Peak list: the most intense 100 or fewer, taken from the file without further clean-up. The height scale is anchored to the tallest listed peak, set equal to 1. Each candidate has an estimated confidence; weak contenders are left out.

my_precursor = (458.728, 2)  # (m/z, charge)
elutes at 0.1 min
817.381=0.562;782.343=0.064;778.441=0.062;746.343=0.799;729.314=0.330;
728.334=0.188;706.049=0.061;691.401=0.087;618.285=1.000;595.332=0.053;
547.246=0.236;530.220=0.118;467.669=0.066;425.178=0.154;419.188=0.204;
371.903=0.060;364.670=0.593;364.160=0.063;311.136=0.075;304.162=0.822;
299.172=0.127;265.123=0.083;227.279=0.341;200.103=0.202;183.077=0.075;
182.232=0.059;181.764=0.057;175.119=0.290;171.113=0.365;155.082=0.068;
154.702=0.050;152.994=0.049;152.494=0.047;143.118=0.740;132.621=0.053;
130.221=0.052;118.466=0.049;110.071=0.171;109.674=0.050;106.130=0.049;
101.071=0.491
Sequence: VAQAQDER
Certainty: near certain
Chemical formula: C36H61N13O15
Bonds covered: 7 of 7
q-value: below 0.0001
Observed mass: 915.441 Da
Ions assigned:
175.119,y1
304.162,y2
419.188,y3
547.246,y4
618.285,y5
746.343,y6
817.381,y7
171.113,b2
299.172,b3
530.220,y4-NH3
265.123,y4-H2O++
728.334,y6-H2O
729.314,y6-NH3
364.670,y6-H2O++
143.118,a2
200.103,AQ internal
101.071,Imm-Q

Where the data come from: Digestion enzyme: trypsin. MS/MS fragmentation: HCD.